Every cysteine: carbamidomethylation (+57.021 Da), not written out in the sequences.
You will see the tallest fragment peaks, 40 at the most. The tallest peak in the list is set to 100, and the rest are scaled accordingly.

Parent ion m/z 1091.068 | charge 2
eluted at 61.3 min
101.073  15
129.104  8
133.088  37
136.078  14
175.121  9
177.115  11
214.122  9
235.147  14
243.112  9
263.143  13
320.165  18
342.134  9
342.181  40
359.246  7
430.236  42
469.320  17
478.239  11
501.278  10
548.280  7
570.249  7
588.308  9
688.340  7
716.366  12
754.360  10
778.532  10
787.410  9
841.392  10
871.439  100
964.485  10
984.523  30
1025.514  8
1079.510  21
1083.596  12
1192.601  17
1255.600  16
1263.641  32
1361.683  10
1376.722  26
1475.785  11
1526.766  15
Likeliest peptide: YVGLDGTVIAIDTFGASAPGEK - strong
Formula: C98H153N23O33
Monoisotopic mass: 2180.1001 Da
Share of listed intensity explained: 41%
Taxon: Brochothrix thermosphacta
Measured neutral mass: 2180.121 Da
Order taken from the database: Y1-V2, L4-D5, G6-T7, T13-F14, G15-A16, P19-K22
Explained peaks:
101.073  15 n/a
129.104  8 y1-H2O
133.088  37 n/a
136.078  14 Y immonium
175.121  9 n/a
177.115  11 n/a
214.122  9 n/a
235.147  14 a2
243.112  9 n/a
263.143  13 b2
320.165  18 b3
342.134  9 n/a
342.181  40 n/a
359.246  7 n/a
430.236  42 y4
469.320  17 n/a
478.239  11 n/a
501.278  10 y5
548.280  7 b5
570.249  7 n/a
588.308  9 y6
688.340  7 b7-H2O
716.366  12 y8
754.360  10 n/a
778.532  10 n/a
787.410  9 b8-H2O
841.392  10 n/a
871.439  100 n/a
964.485  10 y10
984.523  30 n/a
1025.514  8 n/a
1079.510  21 y11
1083.596  12 n/a
1192.601  17 y12
1255.600  16 n/a
1263.641  32 y13
1361.683  10 n/a
1376.722  26 y14
1475.785  11 y15
1526.766  15 n/a

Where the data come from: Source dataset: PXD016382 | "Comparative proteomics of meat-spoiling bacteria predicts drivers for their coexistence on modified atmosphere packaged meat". The sample: material: bacterial cells; medium: meat simulation medium; time: exponential growth phase. The peptides result from digestion with trypsin. Acquired on Q Exactive HF-X with HCD.